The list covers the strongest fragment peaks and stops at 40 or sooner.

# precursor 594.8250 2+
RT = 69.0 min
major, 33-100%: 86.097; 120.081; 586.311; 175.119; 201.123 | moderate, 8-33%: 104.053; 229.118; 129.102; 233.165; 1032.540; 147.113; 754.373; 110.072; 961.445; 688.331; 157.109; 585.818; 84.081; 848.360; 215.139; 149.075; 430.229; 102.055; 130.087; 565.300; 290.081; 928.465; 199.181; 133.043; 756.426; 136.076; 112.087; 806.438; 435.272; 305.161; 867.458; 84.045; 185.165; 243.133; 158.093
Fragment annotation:
| m/z | ion |
|---|---|
| 84.05 | immonium E-H2O |
| 86.10 | immonium L/I |
| 102.06 | immonium E |
| 112.09 | immonium R-NH3 |
| 120.08 | immonium F |
| 157.11 | y_1-H2O |
| 158.09 | y_1-NH3 |
| 175.12 | y_1 |
| 215.14 | int. EL-CO |
| 243.13 | int. EL |
| 305.16 | y_2-NH3 |
| 435.27 | y_3 |
| 585.82 | prec-H2O++ |
| 586.31 | prec-NH3++ |
| 754.37 | b_6 |
| 806.44 | y_6 |
| 867.46 | b_7 |
| 1032.54 | y_8 |
Plausible peptides: {"RPELEEIFR": "99%"}
Monoisotopic mass: 1187.6299 Da; Mass error: +4.7 ppm; Bond coverage: 5 of 8; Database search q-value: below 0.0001; Taxon: Mus musculus; Precursor neutral mass: 1187.635 Da

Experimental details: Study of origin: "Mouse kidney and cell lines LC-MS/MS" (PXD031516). This sample is of Mus musculus origin. Experimental condition: genotype: wild type. The enzyme used for digestion was trypsin. Fragmentation was done with HCD.